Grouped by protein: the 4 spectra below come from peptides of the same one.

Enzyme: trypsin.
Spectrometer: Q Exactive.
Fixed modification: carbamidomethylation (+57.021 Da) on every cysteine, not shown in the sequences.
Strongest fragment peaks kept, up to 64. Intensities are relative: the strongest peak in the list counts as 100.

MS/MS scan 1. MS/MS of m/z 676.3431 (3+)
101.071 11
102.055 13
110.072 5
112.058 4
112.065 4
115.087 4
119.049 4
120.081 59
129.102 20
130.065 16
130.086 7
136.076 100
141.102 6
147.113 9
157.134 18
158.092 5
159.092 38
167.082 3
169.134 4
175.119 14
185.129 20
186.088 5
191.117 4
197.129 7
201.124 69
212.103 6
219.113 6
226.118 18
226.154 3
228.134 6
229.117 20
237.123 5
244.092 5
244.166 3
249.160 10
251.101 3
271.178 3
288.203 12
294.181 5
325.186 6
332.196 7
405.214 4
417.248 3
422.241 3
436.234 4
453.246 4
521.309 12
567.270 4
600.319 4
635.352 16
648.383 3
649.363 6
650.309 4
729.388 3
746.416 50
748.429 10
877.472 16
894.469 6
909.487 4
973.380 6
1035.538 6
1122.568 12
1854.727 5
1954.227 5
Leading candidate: IAFAGQNWETYPQVQFK, probability 99%
Annotated peaks:
imm Q 101.071
imm E 102.055
imm F 120.081
y1-H2O 129.102
y1-NH3 130.086
imm Y 136.076
y1 147.113
a2 157.134
internal-GQ-CO 158.092
imm W 159.092
b2 185.129
internal-GQ 186.088
internal-AF-CO 191.117
internal-AF 219.113
internal-PQ 226.118
internal-QV 228.134
y2 294.181
y5++ 325.186
b3 332.196
y3-NH3 405.214
y3 422.241
internal-PQVQ 453.246
y4 521.309
y5 649.363
y6-NH3 729.388
y6 746.416
y7 909.487

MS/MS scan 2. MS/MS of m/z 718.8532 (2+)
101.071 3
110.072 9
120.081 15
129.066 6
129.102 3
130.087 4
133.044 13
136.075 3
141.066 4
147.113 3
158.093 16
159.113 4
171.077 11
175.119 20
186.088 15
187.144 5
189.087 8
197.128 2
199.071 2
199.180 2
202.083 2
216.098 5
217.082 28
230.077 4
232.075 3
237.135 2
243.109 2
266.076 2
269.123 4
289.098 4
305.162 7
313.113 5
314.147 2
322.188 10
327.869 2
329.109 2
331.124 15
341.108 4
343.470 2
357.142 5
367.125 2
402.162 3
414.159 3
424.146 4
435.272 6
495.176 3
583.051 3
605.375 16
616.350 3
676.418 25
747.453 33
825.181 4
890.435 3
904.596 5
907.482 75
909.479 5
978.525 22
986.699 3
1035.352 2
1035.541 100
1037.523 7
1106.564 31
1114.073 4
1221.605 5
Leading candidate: TDNAGACAAGLLFR, probability 99%
Annotated peaks:
internal-AG-CO 101.071
imm F 120.081
internal-AG 129.066
imm C(cam) 133.044
y1-NH3 158.093
y1 175.119
internal-NA 186.088
a2 189.087
b2-H2O 199.071
internal-DN-CO 202.083
b2 217.082
internal-DN 230.077
internal-AC 232.075
internal-NAG 243.109
internal-GAC 289.098
y2-NH3 305.162
b3-H2O 313.113
internal-NAGA 314.147
y2 322.188
b3 331.124
b4 402.162
y3 435.272
y5 605.375
y6 676.418
y7 747.453
y8 907.482
y9 978.525
y10 1035.541

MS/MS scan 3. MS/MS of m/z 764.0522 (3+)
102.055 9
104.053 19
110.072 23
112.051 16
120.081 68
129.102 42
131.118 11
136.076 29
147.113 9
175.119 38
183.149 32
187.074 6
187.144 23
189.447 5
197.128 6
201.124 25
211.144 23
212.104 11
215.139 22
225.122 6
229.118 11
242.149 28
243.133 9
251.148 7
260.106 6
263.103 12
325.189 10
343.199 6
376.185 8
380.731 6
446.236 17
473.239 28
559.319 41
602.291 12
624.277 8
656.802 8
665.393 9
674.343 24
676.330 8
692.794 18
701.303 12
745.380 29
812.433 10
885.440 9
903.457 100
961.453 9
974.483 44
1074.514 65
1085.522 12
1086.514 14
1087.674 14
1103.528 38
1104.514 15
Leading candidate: LKECAPLFDIEAGTADLAAER, probability 99%
Annotated peaks:
imm E 102.055
imm F 120.081
y1 175.119
internal-PL-CO 183.149
internal-DI-CO 201.124
internal-PL 211.144
internal-IE-CO 215.139
internal-IE-H2O 225.122
internal-DI 229.118
internal-IE 243.133
internal-FD 263.103
internal-LFD 376.185
y4 446.236
internal-PLFD 473.239
y5 559.319
b5 602.291
y6 674.343
y7 745.380
b7 812.433
y9-H2O 885.440
y9 903.457
y10 974.483
b9 1074.514
y11-H2O 1085.522
y11-NH3 1086.514
y11 1103.528

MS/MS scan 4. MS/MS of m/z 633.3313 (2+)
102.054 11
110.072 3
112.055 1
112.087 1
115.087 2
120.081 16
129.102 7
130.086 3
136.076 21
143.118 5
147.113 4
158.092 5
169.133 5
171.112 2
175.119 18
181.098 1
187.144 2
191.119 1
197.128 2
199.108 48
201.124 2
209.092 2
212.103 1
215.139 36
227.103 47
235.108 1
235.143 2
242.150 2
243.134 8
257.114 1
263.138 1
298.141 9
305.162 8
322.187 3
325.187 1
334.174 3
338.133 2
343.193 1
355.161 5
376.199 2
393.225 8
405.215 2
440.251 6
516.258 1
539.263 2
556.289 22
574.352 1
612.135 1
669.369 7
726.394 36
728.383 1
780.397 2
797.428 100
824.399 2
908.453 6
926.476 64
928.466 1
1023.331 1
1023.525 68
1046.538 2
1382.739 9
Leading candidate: LEPEAGLYAFR, probability 99%
Annotated peaks:
imm E 102.054
imm R-NH3 112.087
imm F 120.081
imm Y 136.076
internal-GL-CO 143.118
y1-NH3 158.092
internal-GL 171.112
y1 175.119
internal-EP-CO 199.108
internal-EP-H2O 209.092
a2 215.139
internal-EP 227.103
internal-YA 235.108
internal-AGL 242.150
b2 243.134
internal-PEA 298.141
y2-NH3 305.162
y2 322.187
internal-GLY 334.174
internal-PEAG 355.161
y3-NH3 376.199
y3 393.225
internal-AGLY 405.215
y4-NH3 539.263
y4 556.289
y5 669.369
y6 726.394
y7-NH3 780.397
y7 797.428
y8 926.476
y9 1023.525

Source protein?
TPR domain-containing protein (TPE_2396, S5ZWS9, Treponema pedis).

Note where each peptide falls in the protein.
TDNAGACAAGLLFR (118-131), IAFAGQNWETYPQVQFK (211-227), LEPEAGLYAFR (516-526), LKECAPLFDIEAGTADLAAER (603-623).

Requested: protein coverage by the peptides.
Coverage 8% (63/745 residues).